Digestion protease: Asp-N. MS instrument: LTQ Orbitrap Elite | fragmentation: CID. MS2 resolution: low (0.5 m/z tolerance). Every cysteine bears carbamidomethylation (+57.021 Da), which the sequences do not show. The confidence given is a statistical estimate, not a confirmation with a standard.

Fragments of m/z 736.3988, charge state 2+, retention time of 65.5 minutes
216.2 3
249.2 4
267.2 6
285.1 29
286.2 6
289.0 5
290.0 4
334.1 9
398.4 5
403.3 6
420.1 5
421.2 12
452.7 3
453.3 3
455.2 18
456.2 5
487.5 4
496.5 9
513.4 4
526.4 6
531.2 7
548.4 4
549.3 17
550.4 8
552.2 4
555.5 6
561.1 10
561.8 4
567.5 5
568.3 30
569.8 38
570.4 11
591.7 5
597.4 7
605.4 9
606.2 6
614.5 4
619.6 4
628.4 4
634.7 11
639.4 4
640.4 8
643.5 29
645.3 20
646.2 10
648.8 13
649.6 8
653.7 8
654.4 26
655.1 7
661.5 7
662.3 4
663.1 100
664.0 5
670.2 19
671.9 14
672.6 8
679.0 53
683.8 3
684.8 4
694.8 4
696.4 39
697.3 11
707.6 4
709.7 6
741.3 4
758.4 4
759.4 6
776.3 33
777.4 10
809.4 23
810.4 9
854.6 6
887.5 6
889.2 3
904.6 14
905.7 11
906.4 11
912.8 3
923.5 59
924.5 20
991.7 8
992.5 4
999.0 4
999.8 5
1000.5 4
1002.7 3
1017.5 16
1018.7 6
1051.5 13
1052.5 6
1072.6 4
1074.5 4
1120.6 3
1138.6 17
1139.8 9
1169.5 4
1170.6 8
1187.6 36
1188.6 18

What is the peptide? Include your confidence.
1. DAFSKNLKLGIHE - confident

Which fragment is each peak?
m/z 285.1: y2
m/z 334.1: b3
m/z 421.2: b4
m/z 455.2: y4
m/z 456.2: y4 iso1
m/z 531.2: b5-18
m/z 549.3: b5
m/z 550.4: b5 iso1
m/z 568.3: y5
m/z 569.8: y10(2+)
m/z 643.5: y11(2+)
m/z 645.3: b6-18
m/z 663.1: b12(2+) or b6
m/z 679.0: y12(2+)
m/z 696.4: y6
m/z 697.3: y6 iso1
m/z 758.4: b7-18
m/z 759.4: b7-17
m/z 776.3: b7
m/z 777.4: b7 iso1
m/z 809.4: y7
m/z 810.4: y7 iso1
m/z 887.5: b8-17
m/z 923.5: y8
m/z 924.5: y8 iso1
m/z 1000.5: b9-17
m/z 1017.5: b9
m/z 1018.7: b9 iso1
m/z 1051.5: y9
m/z 1052.5: y9 iso1
m/z 1074.5: b10
m/z 1120.6: y10-18
m/z 1138.6: y10
m/z 1170.6: b11-17
m/z 1187.6: b11
m/z 1188.6: b11 iso1

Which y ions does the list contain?
y2, y4, y5, y6, y7, y8, y9, y10, y11 and y12.

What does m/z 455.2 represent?
The peak at m/z 455.2 is assigned to y4, which represents the last 4 residues (GIHE), charge 1+.